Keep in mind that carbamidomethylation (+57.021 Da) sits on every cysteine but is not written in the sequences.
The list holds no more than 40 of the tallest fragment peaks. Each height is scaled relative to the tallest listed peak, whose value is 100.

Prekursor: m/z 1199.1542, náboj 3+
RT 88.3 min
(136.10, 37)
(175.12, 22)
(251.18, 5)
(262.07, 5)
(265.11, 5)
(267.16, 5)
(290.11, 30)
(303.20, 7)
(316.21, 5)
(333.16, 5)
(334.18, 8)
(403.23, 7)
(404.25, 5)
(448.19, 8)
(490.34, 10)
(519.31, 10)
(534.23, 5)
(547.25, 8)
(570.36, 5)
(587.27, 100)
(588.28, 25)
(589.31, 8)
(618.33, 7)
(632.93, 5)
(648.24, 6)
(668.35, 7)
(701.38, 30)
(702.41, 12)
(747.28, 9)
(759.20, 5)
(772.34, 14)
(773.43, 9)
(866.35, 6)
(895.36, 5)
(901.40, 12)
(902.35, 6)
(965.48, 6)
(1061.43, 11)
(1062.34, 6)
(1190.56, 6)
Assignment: VDTCAAEFATDTAYMYSTYEDECEANPSIDR
Estimated confidence: 99%
Chemical formula: C150H219N37O60S3
Matched intensity: 81%
Bonds covered: 15 of 30
Order taken from the database: V1-T3, C4-A5, F8-A9, T10-D21
Identified fragments: y1 (175.12), y2 (290.11), y3 (403.23), y4 (490.34), y5 (587.27), y6 (701.38), y7 (772.34), y8 (901.40), y9 (1061.43), y10 (1190.56), b3 (316.21), b5 (547.25), b6 (618.33), b7 (747.28), b9 (965.48), y5-NH3 (570.36), a5 (519.31), a8 (866.35), immonium Y (136.10), y5 iso1 (588.28), y6 iso1 (702.41), y7 iso1 (773.43), y8 iso1 (902.35), y9 iso1 (1062.34)

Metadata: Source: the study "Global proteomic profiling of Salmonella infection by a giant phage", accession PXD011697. Origin (species): Salmonella phage SPN3US. Sample conditions: material: cells; medium: M9CA medium with glucose. Digest: trypsin. These spectra were measured on Orbitrap Fusion Lumos. Fragment masses are of low resolution, good to about 0.5 m/z.